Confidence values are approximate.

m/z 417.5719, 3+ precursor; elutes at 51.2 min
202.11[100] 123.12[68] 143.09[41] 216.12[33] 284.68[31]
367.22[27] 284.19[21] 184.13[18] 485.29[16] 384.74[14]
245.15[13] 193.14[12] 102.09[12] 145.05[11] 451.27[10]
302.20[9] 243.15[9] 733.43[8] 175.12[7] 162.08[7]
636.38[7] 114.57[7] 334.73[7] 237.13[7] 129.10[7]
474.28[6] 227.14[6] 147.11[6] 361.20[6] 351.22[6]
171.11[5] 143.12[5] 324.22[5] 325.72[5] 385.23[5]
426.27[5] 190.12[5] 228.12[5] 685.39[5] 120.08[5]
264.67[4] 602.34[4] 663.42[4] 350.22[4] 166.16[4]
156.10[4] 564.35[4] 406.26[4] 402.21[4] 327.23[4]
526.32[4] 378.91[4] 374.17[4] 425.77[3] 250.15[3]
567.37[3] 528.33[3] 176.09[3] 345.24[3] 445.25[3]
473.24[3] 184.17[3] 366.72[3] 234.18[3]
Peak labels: 175.12 (y1), 361.20 (y2), 474.28 (y3), 602.34 (y4), 237.13 (b2), 350.22 (b3), 451.27 (b4)
Top candidate: VHLTPTQLWR
Reliability: 90%
Modified residues: none | Formula: C58H91N17O14 | Calculated mass: 1249.6931 Da | Precursor error: +0.6 ppm | Intensity explained: 7% | Bond coverage: 7 of 9 | Organism: Ectocarpus siliculosus | Measured neutral mass: 1249.694 Da | Order taken from the database: V1-H2, P5-T6

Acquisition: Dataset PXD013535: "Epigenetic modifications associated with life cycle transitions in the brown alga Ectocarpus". The sample comes from Ectocarpus siliculosus. Recorded for this sample: strain: Ec32; material: histones from isolated nuclei; extract: acid-extracted histones, SDS-PAGE gel band, protease digest. The peptides come from proteins digested with trypsin. Precursors were fragmented using HCD; instrument: Q Exactive HF-X.